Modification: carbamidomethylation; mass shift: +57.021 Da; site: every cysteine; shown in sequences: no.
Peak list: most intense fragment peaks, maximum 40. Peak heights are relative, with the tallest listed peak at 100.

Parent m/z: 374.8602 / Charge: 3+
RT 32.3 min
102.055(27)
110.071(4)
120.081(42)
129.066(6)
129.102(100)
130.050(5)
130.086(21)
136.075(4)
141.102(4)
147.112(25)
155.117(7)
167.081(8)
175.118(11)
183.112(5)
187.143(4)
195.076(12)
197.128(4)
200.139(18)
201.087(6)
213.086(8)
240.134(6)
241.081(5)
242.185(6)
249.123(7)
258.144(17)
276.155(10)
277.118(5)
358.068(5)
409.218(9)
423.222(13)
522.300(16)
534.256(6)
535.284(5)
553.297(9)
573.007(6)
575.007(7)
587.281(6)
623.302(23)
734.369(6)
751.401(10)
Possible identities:
#1 EELKAEFEK 99%
Modified residues: none | Cleavages seen: 5 of 8 | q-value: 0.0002 | Observed mass: 1121.559 Da | Order not shown by the fragments: E1-L3, A5-E6
Peaks accounted for: 102.055 -> a1, 120.081 -> immonium F, 129.102 -> y1-18, 130.086 -> y1-17, 147.112 -> y1, 200.139 -> int KA, 201.087 -> int AE, 241.081 -> b2-18, 242.185 -> int LK, 249.123 -> int EF-28, 258.144 -> y2-18, 276.155 -> y2, 277.118 -> int EF, 423.222 -> y3, 534.256 -> y4-18, 553.297 -> b5-18, 623.302 -> y5, 734.369 -> y6-17, 751.401 -> y6

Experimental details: Recorded for this sample: material: cell pellet. Digestion was done with trypsin. Spectrometer: Q Exactive.